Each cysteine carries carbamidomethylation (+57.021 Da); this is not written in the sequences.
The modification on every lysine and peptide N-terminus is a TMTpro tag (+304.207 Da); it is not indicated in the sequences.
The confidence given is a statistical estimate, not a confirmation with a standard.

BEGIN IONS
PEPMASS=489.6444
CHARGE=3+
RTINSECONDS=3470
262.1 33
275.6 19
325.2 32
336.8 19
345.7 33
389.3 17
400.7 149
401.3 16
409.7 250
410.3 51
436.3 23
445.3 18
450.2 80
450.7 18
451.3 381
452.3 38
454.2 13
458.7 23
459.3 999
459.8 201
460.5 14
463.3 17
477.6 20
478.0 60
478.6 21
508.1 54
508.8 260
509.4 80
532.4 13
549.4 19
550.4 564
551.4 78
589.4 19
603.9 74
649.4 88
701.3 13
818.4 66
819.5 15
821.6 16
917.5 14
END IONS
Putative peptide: GINTQVVK
Posterior probability: 0.75
Next best: TVGAGQVVK (prob. 0.25)
Different peptides fit this precursor.
Neutral mass: 1465.911 Da
Assignments under the best match:
ion	m/z
y1	451.3
y2	550.4
y3	649.4
y3(2+)	325.2
b4(2+)	345.7
b5	818.4
b5(2+)	409.7
b6(2+)	459.3
b7(2+)	508.8
b5-H2O(2+)	400.7
b6-H2O(2+)	450.2
y1 M+1	452.3
y2 M+1	551.4
b5 M+1	819.5

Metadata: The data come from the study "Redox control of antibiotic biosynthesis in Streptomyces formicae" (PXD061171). The specimen is from Streptomyces formicae. Proteins were proteolysed with trypsin. Instrument: Orbitrap Eclipse; fragmentation: CID. Fragment m/z values are accurate only to about 0.5.